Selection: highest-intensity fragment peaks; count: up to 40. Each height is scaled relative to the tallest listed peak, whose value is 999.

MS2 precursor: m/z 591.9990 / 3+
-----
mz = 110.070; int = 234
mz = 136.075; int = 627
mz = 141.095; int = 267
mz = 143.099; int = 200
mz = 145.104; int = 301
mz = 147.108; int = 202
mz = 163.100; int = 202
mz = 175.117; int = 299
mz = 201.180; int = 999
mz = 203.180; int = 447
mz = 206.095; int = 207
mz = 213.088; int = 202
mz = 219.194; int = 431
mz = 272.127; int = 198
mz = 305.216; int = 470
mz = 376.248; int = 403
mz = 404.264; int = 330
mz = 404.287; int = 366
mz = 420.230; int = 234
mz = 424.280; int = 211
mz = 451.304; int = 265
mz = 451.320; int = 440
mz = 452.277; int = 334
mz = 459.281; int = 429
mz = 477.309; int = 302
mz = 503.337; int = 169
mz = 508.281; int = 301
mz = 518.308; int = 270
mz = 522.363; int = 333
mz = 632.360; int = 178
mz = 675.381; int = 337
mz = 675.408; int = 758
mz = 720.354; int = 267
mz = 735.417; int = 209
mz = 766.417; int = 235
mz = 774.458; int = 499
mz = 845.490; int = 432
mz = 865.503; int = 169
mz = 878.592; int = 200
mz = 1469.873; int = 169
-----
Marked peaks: 451.320 is y1 +K(+304.21), 522.363 is y2 +A, 766.417 is y4 +DE, 404.287 is b1 +(+304.21)-V, 675.408 is b4 +VGD, 774.458 is b5 +V, 845.490 is b6 +A, 272.127 is VGD internal, 136.075 is immonium Y, 305.216 is whole tag
What it could be:
#1 (+304.21)-VVGDVAYDEAK(+304.21) [high]
Share of listed intensity explained: 33%
Cleavages seen: 7 of 10
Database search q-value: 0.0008
Protein: C-1-tetrahydrofolate synthase, cytoplasmic (Mthfd1, P27653)
Residues: 252-262
Species: Rattus norvegicus
Observed mass: 1772.975 Da
Order not fixed by the main ion series: V2-D4, D8-E9

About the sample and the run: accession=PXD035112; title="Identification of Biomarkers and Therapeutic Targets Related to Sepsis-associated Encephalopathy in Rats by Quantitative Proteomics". Species: Rattus norvegicus. Whole brains (3 pooled per tube) lysed in SDS buffer, reduced, alkylated, trypsin digested, iTRAQ 8-plex labelled, high-pH reversed-phase fractionated into 12 fractions, nano-LC C18 with data-dependent acquisition on a TripleTOF 5600. Conditions of this sample: strain: Sprague-Dawley; material: whole brain tissue; time: 24 h after surgery; mixed groups: cecal ligation and puncture sepsis and sham surgery. The digesting enzyme was trypsin. Mass spectrometer: TripleTOF 5600.